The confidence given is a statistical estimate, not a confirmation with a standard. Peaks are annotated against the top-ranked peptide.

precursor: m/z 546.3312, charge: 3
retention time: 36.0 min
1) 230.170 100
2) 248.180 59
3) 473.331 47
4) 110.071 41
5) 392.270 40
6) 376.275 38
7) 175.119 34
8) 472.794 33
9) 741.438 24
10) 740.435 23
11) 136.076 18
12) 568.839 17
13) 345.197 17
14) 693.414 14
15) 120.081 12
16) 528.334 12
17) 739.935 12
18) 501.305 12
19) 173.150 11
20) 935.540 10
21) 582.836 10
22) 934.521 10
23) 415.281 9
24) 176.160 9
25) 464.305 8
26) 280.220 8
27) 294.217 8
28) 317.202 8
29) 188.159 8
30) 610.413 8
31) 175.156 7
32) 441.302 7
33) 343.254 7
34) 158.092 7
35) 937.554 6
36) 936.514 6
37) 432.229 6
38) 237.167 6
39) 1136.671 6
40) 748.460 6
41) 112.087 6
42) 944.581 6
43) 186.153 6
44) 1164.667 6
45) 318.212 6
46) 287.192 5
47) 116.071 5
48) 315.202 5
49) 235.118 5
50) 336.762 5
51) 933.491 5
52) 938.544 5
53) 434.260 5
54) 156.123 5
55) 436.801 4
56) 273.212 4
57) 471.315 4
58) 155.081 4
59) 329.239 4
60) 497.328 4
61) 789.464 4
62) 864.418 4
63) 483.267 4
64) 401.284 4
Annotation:
230.170,whole tag
473.331,y_2+
376.275,y_1+
472.794,b_4++
136.076,Y immonium
693.414,y_4+
501.305,b_5++
582.836,b_6++
415.281,b_3++
294.217,b_1++
237.167,y_2++
1136.671,a_6+
944.581,b_4+
1164.667,b_6+
Top hit: [TMT6plex]-K[TMT6plex]LEDGYPK[TMT6plex]
Confidence: confident, 98%
Other candidates: n/a
Chemical formula: C67[13C]12H128N13[15N]3O20
Calculated mass: 1635.9804 Da
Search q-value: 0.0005
From protein: Hemopexin (hpxa, A0A669C9W7)
Position in protein: 238-245
Taxon: Oreochromis niloticus
Residues the ladder does not order: L2-E3

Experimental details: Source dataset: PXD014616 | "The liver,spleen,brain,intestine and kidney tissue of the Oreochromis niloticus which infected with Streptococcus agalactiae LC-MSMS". Source organism: Oreochromis niloticus niloticus. Sample conditions: fraction: 10. Proteins were proteolysed with trypsin. The instrument in this experiment was Q Exactive; ions were fragmented by HCD.